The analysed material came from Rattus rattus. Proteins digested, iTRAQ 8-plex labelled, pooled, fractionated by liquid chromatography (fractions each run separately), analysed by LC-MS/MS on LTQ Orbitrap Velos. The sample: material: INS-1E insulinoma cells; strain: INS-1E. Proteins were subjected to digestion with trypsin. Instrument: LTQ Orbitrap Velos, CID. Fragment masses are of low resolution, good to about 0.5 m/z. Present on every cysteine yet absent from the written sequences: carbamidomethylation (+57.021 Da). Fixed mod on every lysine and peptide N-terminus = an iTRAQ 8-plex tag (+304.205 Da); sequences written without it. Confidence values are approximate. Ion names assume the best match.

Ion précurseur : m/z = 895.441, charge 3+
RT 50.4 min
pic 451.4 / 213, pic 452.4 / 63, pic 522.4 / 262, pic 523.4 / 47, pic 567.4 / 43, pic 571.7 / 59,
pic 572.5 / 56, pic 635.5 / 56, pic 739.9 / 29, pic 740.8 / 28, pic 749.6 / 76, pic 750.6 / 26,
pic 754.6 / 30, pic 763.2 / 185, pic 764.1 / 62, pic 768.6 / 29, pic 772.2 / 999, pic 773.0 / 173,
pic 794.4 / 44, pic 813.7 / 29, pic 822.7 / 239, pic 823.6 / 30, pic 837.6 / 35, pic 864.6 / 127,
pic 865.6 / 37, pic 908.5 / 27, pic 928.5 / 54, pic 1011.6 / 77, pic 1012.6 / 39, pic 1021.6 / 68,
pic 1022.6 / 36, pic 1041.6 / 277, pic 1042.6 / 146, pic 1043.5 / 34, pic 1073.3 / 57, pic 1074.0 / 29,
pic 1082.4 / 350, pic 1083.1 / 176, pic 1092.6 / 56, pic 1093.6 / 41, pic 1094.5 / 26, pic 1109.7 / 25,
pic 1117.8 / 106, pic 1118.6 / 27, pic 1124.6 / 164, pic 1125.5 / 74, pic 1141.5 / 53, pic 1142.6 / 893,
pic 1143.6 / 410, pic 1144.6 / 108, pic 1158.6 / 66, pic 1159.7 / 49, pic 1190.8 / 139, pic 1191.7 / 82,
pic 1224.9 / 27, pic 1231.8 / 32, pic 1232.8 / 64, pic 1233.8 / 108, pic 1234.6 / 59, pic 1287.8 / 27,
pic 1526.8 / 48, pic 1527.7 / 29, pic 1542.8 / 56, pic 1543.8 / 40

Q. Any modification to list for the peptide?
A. Yes, the peptide is modified: oxidation on M13.

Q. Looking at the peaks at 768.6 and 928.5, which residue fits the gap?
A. A difference of 159.9 is observed; it matches cysteine (C) with carbamidomethylation, residue mass 160.0.

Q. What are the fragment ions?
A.
451.4  y1 +K
522.4  y2 +A
635.5  y3 +L
749.6  y4 +N
864.6  y5 +D
1011.6  y6 +M(ox)
1287.8  y8 +EF
1542.8  y11 +PGT
772.2  y11^2
822.7  y12^2 +T
567.4  b2 +FD
768.6  b4 +SN
928.5  b5 +C
1041.6  b6 +I
1142.6  b7 +T
1526.8  b11
837.6  b12^2 +F
1082.4  b16^2
1117.8  b17^2 +A
1124.6  b7-H2O
523.4  y2+i
750.6  y4+i
865.6  y5+i
1012.6  y6+i
1042.6  b6+i
1143.6  b7+i
1527.7  b11+i
1543.8  y11+i

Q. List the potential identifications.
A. FDSNCITPGTEFM(ox)DNLAK (99%)